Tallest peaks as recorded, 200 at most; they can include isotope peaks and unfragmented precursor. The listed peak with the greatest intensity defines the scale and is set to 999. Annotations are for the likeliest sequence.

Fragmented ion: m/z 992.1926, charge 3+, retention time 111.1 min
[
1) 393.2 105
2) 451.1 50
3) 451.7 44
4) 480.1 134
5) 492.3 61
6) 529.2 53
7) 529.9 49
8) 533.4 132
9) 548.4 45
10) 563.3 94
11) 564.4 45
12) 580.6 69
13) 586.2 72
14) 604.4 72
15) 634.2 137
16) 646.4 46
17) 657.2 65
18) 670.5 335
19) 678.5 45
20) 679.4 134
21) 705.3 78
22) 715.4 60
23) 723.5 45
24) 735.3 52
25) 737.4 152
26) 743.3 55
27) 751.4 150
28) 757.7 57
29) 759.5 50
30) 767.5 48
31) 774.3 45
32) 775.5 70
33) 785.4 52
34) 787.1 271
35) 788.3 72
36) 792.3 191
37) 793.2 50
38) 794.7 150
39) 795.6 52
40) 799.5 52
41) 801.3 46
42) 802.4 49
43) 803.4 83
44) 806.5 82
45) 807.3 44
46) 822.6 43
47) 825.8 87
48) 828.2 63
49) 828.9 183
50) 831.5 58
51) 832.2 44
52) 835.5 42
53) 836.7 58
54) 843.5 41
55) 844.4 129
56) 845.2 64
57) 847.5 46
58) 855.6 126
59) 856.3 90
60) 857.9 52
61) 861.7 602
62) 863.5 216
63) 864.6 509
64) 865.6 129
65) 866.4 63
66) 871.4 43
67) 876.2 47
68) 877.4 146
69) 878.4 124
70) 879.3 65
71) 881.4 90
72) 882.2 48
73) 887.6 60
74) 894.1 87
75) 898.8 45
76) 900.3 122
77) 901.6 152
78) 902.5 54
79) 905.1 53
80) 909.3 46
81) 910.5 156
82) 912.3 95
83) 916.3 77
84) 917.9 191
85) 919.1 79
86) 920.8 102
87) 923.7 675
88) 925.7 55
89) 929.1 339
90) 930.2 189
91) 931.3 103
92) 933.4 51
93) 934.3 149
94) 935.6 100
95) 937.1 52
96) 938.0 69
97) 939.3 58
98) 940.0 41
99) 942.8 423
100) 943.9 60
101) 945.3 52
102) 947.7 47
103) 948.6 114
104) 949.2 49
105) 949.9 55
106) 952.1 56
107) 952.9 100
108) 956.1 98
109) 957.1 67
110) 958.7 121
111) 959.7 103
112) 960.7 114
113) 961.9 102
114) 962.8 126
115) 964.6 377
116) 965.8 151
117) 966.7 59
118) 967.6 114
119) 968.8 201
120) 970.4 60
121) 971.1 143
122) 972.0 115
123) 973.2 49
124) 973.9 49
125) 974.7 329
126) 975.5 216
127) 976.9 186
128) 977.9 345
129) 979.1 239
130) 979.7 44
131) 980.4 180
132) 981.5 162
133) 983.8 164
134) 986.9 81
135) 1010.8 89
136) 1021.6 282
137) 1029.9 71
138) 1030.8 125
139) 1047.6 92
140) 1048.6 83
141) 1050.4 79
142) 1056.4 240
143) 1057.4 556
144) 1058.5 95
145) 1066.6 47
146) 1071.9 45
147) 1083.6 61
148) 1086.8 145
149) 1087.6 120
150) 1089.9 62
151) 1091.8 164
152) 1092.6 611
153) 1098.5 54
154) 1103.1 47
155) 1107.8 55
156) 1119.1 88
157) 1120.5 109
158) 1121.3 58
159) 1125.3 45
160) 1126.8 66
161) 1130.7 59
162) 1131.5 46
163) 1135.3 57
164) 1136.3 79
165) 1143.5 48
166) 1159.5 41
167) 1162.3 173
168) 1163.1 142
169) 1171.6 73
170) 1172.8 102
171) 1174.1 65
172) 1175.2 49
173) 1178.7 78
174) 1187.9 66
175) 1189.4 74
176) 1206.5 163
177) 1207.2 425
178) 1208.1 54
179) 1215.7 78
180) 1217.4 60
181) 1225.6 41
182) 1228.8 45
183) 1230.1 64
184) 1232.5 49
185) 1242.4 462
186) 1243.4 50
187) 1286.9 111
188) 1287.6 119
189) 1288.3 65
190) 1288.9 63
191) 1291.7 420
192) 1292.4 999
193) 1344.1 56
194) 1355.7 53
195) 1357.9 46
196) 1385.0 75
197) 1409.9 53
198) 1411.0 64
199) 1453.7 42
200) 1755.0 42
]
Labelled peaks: 1057.4 = b8, 1242.4 = b24²⁺, 1291.7 = b25²⁺, 964.6 = b17²⁺, 929.1 = b16²⁺, 1056.4 = b19²⁺, 863.5 = y10 or b15-H2O²⁺, 792.3 = y9, 1206.5 = b23²⁺, 934.3 = y11, 634.2 = y7, 393.2 = y4, 1058.5 = b8+i, 563.3 = y6, 1047.6 = y12 or b19-H2O²⁺, 806.5 = b14-H2O²⁺, 705.3 = y8, 887.6 = b6, 759.5 = b5, 793.2 = y9+i, 646.4 = b4, 564.4 = y6+i
Putative peptide: (tmtpro)-AQAALQAVNSVQSGNLALAASAAAVDAGM
Conf.: probable
Modifications: a TMTpro tag on the N-terminus
Mass error: +1.5 ppm
Cleavages seen: 14 of 28
From protein: Polypyrimidine tract-binding protein 1 (PTBP1, P26599)
Position in protein: 147-175
Taxon: Homo sapiens
Precursor neutral mass: 2973.556 Da
Order not fixed by the main ion series: A1-A4, A7-V8, N9-L16, D26-M29

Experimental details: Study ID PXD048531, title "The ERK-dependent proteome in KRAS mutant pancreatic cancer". Material from Homo sapiens was analysed. Urea lysis, reduction/alkylation, LysC/trypsin digestion, TMTpro 16-plex labelling, high-pH RP fractionation (24 proteome fractions; Fe-NTA then TiO2 phosphoenrichment), nanoLC C18 120 min on Orbitrap Fusion Lumos, SPS-MS3 for proteome, HCD MS2 for phosphoproteome. Sample details: material: cultured cells; health: pancreatic ductal adenocarcinoma (KRAS mutant); extract: total peptides (global proteome); multiplexed conditions: SCH772984 1 uM vs vehicle (DMSO), 1 h and 24 h; fraction: 15. Digestion enzyme: trypsin. The instrument was Orbitrap Fusion Lumos, and the fragmentation method was CID. Fragment masses are of low resolution, good to about 0.5 m/z.